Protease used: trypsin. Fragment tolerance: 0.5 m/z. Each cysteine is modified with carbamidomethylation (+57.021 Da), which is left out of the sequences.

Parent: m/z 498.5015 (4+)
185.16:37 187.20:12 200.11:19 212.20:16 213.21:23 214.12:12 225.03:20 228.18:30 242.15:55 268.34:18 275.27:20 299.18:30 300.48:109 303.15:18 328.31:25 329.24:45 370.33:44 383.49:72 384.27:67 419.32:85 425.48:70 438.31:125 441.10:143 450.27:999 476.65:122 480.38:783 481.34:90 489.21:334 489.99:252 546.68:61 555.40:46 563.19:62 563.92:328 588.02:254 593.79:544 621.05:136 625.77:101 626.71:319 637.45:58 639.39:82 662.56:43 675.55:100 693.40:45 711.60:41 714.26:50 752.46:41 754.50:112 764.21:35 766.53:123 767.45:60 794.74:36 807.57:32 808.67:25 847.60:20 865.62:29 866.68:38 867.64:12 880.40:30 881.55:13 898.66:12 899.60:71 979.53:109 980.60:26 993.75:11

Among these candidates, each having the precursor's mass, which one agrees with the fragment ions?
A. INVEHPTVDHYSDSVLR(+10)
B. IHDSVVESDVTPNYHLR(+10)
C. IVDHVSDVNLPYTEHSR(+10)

Which one? C, IVDHVSDVNLPYTEHSR(+10).

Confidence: near certain
Fragment assignments: 639.39: y5; 899.60: y7; 450.27: y7^2+; 563.92: y9^2+; 476.65: y12^3+; 764.21: y13^2+; 593.79: y15^3+; 626.71: y16^3+; 213.21: b2; 328.31: b3; 766.53: b7; 865.62: b8; 979.53: b9; 588.02: y15-H2O^3+ or y15-NH3^3+; 767.45: b7 13C; 980.60: b9 13C